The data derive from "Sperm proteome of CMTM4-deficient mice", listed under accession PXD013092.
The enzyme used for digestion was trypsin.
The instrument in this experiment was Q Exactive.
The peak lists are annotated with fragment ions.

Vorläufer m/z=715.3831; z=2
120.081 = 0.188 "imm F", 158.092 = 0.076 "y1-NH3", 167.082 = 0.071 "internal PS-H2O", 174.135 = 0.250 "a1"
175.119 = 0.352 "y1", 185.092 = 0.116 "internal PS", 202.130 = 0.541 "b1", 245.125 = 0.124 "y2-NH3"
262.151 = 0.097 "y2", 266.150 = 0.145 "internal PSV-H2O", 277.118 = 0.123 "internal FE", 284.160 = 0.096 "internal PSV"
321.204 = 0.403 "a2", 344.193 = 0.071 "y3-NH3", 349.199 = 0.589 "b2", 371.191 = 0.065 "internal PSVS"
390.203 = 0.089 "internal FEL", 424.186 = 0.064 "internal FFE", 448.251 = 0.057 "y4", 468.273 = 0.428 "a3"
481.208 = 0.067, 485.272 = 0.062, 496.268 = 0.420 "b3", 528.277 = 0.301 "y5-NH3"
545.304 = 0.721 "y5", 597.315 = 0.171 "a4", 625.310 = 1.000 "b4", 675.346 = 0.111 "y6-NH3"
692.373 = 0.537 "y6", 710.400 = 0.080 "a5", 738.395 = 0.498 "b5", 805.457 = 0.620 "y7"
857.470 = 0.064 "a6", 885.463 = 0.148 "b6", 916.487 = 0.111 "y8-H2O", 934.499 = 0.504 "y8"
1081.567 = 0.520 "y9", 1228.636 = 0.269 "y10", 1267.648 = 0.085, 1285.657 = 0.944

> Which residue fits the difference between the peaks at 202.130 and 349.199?
Measured gap 147.069 versus residue mass 147.068: a match to phenylalanine (F).

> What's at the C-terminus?
R, arginine.

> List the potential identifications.
[iTRAQ4plex]-GFFELFPSVSR (confidence 99%)

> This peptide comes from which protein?
Aspartyl aminopeptidase (Dnpep, Q9Z2W0), residues 458 to 468 (other genes whose proteins hold it: 1).

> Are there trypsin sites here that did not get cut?
None were missed.